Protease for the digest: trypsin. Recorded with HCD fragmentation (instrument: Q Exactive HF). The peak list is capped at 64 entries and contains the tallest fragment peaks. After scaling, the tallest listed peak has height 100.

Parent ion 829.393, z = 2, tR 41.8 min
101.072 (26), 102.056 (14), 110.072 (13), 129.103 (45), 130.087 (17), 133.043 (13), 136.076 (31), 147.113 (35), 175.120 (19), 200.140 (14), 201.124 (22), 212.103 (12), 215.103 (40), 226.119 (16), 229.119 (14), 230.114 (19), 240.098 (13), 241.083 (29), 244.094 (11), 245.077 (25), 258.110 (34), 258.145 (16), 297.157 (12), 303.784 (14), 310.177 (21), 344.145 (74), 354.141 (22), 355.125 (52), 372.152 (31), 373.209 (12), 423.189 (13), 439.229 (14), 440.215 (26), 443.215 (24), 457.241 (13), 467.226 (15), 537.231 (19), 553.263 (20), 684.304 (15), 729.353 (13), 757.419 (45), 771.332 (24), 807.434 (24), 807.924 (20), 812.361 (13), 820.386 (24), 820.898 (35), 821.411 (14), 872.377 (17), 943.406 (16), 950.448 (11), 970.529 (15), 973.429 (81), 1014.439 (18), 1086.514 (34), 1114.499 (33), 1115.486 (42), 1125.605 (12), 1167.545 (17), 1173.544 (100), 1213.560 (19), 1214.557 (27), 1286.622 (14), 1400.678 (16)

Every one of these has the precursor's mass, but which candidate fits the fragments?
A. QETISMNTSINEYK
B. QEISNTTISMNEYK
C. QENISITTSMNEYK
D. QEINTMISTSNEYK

Pick C, QENISITTSMNEYK.

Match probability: 99%
Labelled peaks: 101.072 = a1 | 102.056 = imm. E | 129.103 = y1-H2O | 130.087 = y1-NH3 | 136.076 = imm. Y | 147.113 = y1 | 201.124 = IS internal | 230.114 = a2 | 240.098 = b2-H2O | 241.083 = b2-NH3 | 244.094 = EN internal | 258.110 = b2 | 310.177 = y2 | 354.141 = b3-H2O | 355.125 = b3-NH3 | 372.152 = b3 | 467.226 = b4-H2O | 553.263 = y4 | 684.304 = y5 | 771.332 = y6 | 820.386 = p-H2O^2 | 872.377 = y7 | 973.429 = y8 | 1086.514 = y9 | 1173.544 = y10 | 1286.622 = y11 | 1400.678 = y12